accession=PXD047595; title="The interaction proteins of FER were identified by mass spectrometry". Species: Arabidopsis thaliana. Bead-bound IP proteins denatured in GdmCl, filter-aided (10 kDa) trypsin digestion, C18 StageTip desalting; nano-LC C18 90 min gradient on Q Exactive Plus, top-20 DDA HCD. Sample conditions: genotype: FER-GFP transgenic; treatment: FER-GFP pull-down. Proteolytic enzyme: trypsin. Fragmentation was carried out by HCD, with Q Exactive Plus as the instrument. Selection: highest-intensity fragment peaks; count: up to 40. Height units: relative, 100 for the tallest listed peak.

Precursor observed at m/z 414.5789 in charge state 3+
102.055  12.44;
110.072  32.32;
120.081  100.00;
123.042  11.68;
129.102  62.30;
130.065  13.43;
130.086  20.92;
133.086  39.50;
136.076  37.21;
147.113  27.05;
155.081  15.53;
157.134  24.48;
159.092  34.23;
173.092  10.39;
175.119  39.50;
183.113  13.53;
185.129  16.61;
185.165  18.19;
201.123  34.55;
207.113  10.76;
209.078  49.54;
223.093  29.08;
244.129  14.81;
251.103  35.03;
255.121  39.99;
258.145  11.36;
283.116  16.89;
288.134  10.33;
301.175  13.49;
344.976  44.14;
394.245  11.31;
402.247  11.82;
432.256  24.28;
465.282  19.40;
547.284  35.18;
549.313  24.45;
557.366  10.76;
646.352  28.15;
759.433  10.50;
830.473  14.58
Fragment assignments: 175.119 y1, 432.256 y3, 547.284 y4, 646.352 y5, 759.433 y6, 830.473 y7, 394.245 b4-H2O, 465.282 b5-H2O, 102.055 imm. E
Suggested sequence: QAVIALVDKER, probability 0.99
Modifications: none | Theoretical neutral mass: 1240.7139 Da | Cleavages seen: 6 of 10 | Precursor neutral mass: 1240.715 Da | Stretches of unproven order: Q1-I4, K9-E10